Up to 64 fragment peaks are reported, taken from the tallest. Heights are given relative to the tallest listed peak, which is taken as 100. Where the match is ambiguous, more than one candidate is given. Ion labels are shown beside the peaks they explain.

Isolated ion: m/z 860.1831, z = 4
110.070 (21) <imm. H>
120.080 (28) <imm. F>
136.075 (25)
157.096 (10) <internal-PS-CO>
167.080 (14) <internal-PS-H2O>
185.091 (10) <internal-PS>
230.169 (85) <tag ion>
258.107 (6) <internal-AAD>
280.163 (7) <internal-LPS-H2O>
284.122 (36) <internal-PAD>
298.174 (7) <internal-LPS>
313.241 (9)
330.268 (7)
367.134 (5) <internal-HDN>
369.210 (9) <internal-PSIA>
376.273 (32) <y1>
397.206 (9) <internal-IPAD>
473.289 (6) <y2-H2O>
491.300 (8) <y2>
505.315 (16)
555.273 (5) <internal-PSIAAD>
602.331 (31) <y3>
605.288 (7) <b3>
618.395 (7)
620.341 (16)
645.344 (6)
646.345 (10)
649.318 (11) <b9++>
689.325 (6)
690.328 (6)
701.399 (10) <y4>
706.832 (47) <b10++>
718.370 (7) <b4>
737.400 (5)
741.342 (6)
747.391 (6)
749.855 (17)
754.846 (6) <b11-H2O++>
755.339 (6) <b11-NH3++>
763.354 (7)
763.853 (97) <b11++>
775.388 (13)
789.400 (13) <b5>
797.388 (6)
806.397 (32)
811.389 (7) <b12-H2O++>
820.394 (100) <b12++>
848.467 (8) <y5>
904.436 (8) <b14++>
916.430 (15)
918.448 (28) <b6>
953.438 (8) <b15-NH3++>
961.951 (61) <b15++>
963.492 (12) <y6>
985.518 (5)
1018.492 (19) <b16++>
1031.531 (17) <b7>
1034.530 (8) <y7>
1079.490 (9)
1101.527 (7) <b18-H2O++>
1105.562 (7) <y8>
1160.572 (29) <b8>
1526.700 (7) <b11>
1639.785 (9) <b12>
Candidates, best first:
#1 (+229.16)-SQC(+57.02)LAEIEHDNIPADLPSIAADFVE(-18.01)DK(+229.16) (low, 45%)
#2 (+229.16)-SQC(+57.02)LAEIEHDNIPADLPSIAADFVED(-18.01)K(+229.16) (very low, 20%)
#3 (+229.16)-SQC(+57.02)LAEIEHDNIPADLPSIAAD(-18.01)FVEDK(+229.16) (very low, 5%)
Measured neutral mass: 3436.703 Da

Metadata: Proteolysis: trypsin. The fragments were produced by HCD.